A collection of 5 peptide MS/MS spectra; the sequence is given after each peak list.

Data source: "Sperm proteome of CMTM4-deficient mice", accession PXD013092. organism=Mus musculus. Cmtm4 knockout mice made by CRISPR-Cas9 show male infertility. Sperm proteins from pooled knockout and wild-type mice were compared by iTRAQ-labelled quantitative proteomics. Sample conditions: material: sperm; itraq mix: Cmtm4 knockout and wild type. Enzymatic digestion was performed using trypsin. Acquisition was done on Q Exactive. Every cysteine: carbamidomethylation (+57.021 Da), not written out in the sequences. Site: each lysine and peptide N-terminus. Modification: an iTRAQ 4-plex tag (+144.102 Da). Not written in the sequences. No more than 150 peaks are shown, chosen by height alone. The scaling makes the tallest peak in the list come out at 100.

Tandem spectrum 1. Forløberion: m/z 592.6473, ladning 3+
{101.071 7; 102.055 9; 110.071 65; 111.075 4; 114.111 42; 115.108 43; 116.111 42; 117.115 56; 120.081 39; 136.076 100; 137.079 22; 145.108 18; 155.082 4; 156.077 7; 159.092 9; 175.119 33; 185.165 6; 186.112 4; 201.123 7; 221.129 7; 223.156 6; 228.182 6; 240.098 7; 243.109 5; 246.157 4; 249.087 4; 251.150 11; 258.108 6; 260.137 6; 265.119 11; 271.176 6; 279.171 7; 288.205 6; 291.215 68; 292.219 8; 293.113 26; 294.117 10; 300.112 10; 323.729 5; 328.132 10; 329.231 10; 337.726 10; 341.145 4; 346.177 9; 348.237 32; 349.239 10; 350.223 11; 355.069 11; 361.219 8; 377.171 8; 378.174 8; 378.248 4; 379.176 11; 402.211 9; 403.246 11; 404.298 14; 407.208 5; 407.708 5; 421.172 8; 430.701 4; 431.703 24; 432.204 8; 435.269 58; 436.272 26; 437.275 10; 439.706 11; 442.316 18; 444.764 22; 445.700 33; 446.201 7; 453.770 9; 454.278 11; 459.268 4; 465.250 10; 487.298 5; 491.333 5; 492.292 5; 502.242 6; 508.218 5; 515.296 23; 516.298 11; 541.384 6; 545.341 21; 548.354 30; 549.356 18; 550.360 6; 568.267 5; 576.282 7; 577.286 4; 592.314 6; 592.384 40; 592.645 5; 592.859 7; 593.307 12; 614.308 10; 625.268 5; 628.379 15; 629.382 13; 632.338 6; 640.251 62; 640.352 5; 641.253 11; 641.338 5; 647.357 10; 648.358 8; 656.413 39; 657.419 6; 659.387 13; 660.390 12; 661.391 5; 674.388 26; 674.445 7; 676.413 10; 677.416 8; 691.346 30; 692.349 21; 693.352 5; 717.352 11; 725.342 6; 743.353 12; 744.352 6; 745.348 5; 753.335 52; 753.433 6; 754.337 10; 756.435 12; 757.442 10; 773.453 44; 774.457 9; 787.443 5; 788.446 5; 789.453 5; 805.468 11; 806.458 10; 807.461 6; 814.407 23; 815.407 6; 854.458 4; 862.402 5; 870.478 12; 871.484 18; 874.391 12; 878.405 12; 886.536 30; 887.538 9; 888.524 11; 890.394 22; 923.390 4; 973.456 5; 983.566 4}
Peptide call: AILVDLEPGTM(ox)DSVR (0.90)
Error: -3.2 ppm
Intensity explained: 19%
Neutral mass: 1774.920 Da
Stretches of unproven order: A1-I2, L6-E7, P8-D12, S13-V14
Annotated peaks: 175.119 (y(1)); 361.219 (y(3)); 878.405 (y(8)); 439.706 (y(8)^2+); 329.231 (b(2)); 442.316 (b(3)); 541.384 (b(4)); 656.413 (b(5)); 717.352 (y(7)-CH4SO); 814.407 (y(8)-CH4SO); 407.708 (y(8)-CH4SO^2+); 430.701 (y(8)-H2O^2+); 102.055 (imm(E)); 145.108 (tag ion); 114.111 (reporter ion); 115.108 (reporter ion); 116.111 (reporter ion); 117.115 (reporter ion); 657.419 (b(5) M+1); 815.407 (y(8)-CH4SO M+1)

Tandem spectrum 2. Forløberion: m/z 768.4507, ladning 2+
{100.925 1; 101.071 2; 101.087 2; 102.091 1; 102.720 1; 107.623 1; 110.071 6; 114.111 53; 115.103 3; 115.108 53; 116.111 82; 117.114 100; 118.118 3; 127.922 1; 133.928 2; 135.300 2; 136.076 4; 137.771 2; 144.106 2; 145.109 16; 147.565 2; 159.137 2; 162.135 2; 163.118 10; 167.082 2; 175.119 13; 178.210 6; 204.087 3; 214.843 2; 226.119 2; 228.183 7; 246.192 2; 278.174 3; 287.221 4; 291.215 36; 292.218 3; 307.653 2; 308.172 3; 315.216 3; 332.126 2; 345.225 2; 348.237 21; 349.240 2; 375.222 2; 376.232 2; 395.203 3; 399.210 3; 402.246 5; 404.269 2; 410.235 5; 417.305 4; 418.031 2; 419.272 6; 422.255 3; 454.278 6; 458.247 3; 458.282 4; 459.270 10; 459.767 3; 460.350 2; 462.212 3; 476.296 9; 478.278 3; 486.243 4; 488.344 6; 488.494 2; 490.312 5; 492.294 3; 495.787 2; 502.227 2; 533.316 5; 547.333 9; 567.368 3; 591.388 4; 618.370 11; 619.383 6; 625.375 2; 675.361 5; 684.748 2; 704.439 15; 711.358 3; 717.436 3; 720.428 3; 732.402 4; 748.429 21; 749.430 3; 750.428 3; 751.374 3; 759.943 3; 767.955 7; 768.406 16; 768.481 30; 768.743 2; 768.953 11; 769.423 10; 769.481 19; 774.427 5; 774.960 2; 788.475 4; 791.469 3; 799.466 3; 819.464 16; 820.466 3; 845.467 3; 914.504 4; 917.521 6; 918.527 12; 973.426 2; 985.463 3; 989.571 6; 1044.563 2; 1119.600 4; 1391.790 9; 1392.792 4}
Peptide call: KAMEAVAAQGK (0.99)
Error: +0.1 ppm
Intensity explained: 60%
Neutral mass: 1534.887 Da
Stretches of unproven order: none
Annotated peaks: 291.215 (y(1)); 348.237 (y(2)); 476.296 (y(3)); 547.333 (y(4)); 618.370 (y(5)); 717.436 (y(6)); 788.475 (y(7)); 917.521 (y(8)); 1119.600 (y(10)); 417.305 (b(1)); 488.344 (b(2)); 619.383 (b(3)); 748.429 (b(4)); 819.464 (b(5)); 410.235 (b(5)^2+); 918.527 (b(6)); 989.571 (b(7)); 458.282 (y(3)-H2O); 460.350 (a(2)); 591.388 (a(3)); 720.428 (a(4)); 791.469 (a(5)); 759.943 (precursor-NH3^2+); 332.126 (internal-AME); 101.071 (imm(Q)); 145.109 (tag ion); 114.111 (reporter ion); 115.103 (reporter ion); 115.108 (reporter ion); 116.111 (reporter ion); 117.114 (reporter ion); 118.118 (reporter ion M+1); 292.218 (y(1) M+1); 349.240 (y(2) M+1); 749.430 (b(4) M+1); 750.428 (b(4) M+2); 820.466 (b(5) M+1)

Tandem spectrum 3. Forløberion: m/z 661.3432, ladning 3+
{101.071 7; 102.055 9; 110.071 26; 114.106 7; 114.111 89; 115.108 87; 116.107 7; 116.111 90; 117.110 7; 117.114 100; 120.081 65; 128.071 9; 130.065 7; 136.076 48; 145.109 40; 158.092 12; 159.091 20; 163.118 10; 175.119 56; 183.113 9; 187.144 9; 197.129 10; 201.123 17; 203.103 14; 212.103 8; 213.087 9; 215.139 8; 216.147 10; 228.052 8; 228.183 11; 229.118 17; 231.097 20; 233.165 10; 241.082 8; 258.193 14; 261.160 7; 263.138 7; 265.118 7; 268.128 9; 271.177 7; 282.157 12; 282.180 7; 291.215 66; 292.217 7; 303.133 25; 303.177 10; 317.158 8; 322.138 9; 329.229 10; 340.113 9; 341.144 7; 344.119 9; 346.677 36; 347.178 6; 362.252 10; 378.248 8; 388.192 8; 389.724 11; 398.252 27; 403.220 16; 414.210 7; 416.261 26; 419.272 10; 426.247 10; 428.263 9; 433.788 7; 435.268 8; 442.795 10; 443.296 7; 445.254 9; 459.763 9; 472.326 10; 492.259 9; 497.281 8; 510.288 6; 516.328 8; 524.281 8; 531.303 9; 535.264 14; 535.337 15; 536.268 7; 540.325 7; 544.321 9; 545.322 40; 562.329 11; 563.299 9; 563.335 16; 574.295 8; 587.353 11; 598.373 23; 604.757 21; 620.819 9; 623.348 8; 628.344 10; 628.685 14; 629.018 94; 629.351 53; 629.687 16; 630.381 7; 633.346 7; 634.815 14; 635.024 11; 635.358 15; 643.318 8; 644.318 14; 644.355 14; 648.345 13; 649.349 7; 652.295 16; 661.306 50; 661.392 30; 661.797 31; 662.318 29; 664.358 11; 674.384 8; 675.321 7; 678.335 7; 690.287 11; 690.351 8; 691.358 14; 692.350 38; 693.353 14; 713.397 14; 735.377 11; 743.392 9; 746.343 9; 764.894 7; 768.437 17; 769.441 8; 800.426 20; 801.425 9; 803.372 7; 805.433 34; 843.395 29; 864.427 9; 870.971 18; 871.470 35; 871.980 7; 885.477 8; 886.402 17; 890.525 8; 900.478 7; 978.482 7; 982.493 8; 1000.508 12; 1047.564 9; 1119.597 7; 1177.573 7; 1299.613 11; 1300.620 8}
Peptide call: RFDEILEASDGIM(ox)VAR (0.99)
Error: +0.9 ppm
Intensity explained: 37%
Species: Mus musculus
Neutral mass: 1981.008 Da
Stretches of unproven order: R1-D3, S9-G11, M13-A15
Annotated peaks: 175.119 (y(1)); 492.259 (y(4)); 303.177 (y(5)^2+); 864.427 (y(8)); 1177.573 (y(11)); 563.299 (b(3)); 282.157 (b(3)^2+); 692.350 (b(4)); 346.677 (b(4)^2+); 805.433 (b(5)); 403.220 (b(5)^2+); 459.763 (b(6)^2+); 1047.564 (b(7)); 524.281 (b(7)^2+); 158.092 (y(1)-NH3); 428.263 (y(4)-CH4SO); 271.177 (y(5)-CH4SO^2+); 713.397 (y(7)-CH4SO); 800.426 (y(8)-CH4SO); 871.470 (y(9)-CH4SO); 1000.508 (y(10)-CH4SO); 675.321 (b(4)-NH3); 664.358 (a(4)); 102.055 (imm(E)); 120.081 (imm(F)); 145.109 (tag ion); 114.106 (reporter ion); 114.111 (reporter ion); 115.108 (reporter ion); 116.107 (reporter ion); 116.111 (reporter ion); 117.110 (reporter ion); 117.114 (reporter ion); 347.178 (b(4)^2+ M+1); 693.353 (b(4) M+1); 801.425 (y(8)-CH4SO M+1)

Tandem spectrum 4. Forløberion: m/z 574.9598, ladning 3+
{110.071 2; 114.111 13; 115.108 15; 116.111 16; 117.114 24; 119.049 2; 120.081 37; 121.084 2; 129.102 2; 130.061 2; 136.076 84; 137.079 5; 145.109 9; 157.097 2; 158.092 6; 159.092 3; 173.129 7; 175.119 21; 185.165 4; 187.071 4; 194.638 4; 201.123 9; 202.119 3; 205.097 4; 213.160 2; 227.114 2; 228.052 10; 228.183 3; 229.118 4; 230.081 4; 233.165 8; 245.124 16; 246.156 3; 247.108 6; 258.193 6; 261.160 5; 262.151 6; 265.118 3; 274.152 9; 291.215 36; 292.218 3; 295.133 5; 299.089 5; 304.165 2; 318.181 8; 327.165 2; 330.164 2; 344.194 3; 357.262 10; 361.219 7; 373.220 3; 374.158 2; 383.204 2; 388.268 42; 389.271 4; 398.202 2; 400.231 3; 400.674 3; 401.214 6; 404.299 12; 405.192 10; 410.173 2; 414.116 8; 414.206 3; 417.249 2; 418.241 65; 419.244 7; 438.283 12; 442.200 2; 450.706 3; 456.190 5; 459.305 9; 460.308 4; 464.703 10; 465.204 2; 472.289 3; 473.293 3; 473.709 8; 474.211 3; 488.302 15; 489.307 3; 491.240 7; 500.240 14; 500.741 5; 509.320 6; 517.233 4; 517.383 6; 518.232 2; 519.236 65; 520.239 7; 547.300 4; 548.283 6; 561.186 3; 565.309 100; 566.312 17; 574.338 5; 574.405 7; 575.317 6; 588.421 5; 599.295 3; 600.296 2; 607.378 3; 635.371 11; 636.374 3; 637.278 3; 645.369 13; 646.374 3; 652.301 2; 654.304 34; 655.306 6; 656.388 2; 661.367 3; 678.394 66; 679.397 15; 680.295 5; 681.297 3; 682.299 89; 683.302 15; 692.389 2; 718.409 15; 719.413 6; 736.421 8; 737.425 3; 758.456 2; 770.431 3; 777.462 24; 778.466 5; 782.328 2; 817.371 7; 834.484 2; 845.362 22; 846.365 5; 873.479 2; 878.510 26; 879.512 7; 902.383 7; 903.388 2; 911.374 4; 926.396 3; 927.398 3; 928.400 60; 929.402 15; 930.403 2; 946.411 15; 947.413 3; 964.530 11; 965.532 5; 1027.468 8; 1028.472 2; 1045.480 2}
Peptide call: EMNYYTVLFGVSR (0.99)
Error: +0.4 ppm
Intensity explained: 69%
Neutral mass: 1721.858 Da
Stretches of unproven order: none
Annotated peaks: 175.119 (y(1)); 262.151 (y(2)); 361.219 (y(3)); 418.241 (y(4)); 565.309 (y(5)); 678.394 (y(6)); 777.462 (y(7)); 878.510 (y(8)); 274.152 (b(1)); 405.192 (b(2)); 519.236 (b(3)); 682.299 (b(4)); 845.362 (b(5)); 946.411 (b(6)); 1045.480 (b(7)); 158.092 (y(1)-NH3); 245.124 (y(2)-NH3); 344.194 (y(3)-NH3); 400.231 (y(4)-H2O); 401.214 (y(4)-NH3); 547.300 (y(5)-H2O); 548.283 (y(5)-NH3); 661.367 (y(6)-NH3); 928.400 (b(6)-H2O); 1027.468 (b(7)-H2O); 246.156 (a(1)); 491.240 (a(3)); 654.304 (a(4)); 817.371 (a(5)); 129.102 (internal-GV-CO); 157.097 (internal-GV); 173.129 (internal-TV-CO); 185.165 (internal-VL-CO); 201.123 (internal-TV); 205.097 (internal-FG); 213.160 (internal-VL); 233.165 (internal-LF-CO); 247.108 (internal-YT-H2O); 261.160 (internal-LF); 265.118 (internal-YT); 304.165 (internal-FGV); 318.181 (internal-LFG); 417.249 (internal-VLFG); 120.081 (imm(F)); 136.076 (imm(Y)); 145.109 (tag ion); 114.111 (reporter ion); 115.108 (reporter ion); 116.111 (reporter ion); 117.114 (reporter ion); 121.084 (imm(F) M+1); 137.079 (imm(Y) M+1); 419.244 (y(4) M+1); 520.239 (b(3) M+1); 566.312 (y(5) M+1); 655.306 (a(4) M+1); 679.397 (y(6) M+1); 683.302 (b(4) M+1); 778.466 (y(7) M+1); 846.365 (b(5) M+1); 879.512 (y(8) M+1); 929.402 (b(6)-H2O M+1); 930.403 (b(6)-H2O M+2); 947.413 (b(6) M+1); 1028.472 (b(7)-H2O M+1)

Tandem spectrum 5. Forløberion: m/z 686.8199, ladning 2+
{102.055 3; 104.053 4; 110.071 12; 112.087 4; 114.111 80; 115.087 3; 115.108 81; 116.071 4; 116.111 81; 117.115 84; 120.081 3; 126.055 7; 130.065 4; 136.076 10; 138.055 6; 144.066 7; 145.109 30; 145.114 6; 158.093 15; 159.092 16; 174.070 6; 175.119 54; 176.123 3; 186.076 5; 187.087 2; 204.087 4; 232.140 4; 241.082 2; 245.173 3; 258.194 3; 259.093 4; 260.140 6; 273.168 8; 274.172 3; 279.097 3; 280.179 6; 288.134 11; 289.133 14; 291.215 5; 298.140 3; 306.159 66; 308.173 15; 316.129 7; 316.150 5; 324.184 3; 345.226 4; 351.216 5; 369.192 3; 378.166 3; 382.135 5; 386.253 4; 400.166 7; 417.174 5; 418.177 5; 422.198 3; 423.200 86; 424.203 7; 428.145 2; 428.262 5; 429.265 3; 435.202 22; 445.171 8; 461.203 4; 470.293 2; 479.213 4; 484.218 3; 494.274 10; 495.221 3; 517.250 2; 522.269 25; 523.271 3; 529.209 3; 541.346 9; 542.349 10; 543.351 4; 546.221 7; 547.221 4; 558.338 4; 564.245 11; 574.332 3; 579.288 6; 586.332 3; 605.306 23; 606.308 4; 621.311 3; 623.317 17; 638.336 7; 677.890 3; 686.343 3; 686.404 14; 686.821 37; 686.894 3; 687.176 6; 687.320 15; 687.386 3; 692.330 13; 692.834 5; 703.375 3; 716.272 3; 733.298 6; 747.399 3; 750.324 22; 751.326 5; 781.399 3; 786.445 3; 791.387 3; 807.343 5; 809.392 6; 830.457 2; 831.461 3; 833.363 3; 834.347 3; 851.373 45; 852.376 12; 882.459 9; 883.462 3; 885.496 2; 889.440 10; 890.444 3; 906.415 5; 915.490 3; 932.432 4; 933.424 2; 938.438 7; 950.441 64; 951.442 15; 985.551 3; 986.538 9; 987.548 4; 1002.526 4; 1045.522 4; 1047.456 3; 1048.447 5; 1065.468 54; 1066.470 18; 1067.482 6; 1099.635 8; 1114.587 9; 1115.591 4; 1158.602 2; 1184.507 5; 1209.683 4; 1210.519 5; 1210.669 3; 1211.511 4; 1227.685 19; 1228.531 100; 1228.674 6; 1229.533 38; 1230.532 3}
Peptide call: YDVTWEEMR (0.99)
Error: +0.1 ppm
Intensity explained: 67%
Species: Mus musculus
Neutral mass: 1371.625 Da
Stretches of unproven order: none
Annotated peaks: 175.119 (y(1)); 306.159 (y(2)); 435.202 (y(3)); 564.245 (y(4)); 750.324 (y(5)); 851.373 (y(6)); 950.441 (y(7)); 1065.468 (y(8)); 308.173 (b(1)); 423.200 (b(2)); 522.269 (b(3)); 623.317 (b(4)); 809.392 (b(5)); 938.438 (b(6)); 158.093 (y(1)-NH3); 289.133 (y(2)-NH3); 733.298 (y(5)-NH3); 833.363 (y(6)-H2O); 834.347 (y(6)-NH3); 932.432 (y(7)-H2O); 1047.456 (y(8)-H2O); 1048.447 (y(8)-NH3); 605.306 (b(4)-H2O); 791.387 (b(5)-H2O); 280.179 (a(1)); 494.274 (a(3)); 781.399 (a(5)); 686.821 (precursor^2+); 241.082 (internal-EE-H2O); 259.093 (internal-EE); 260.140 (internal-TW-CO); 288.134 (internal-TW); 298.140 (internal-DVT-H2O); 316.129 (internal-WE); 316.150 (internal-DVT); 417.174 (internal-TWE); 445.171 (internal-WEE); 546.221 (internal-TWEE); 102.055 (imm(E)); 104.053 (imm(M)); 112.087 (imm(R-NH3)); 136.076 (imm(Y)); 159.092 (imm(W)); 145.109 (tag ion); 114.111 (reporter ion); 115.108 (reporter ion); 116.111 (reporter ion); 117.115 (reporter ion); 176.123 (y(1) M+1); 424.203 (b(2) M+1); 523.271 (b(3) M+1); 547.221 (internal-TWEE M+1); 606.308 (b(4)-H2O M+1); 687.320 (precursor^2+ M+1); 751.326 (y(5) M+1); 852.376 (y(6) M+1); 951.442 (y(7) M+1); 1066.470 (y(8) M+1); 1067.482 (y(8) M+2)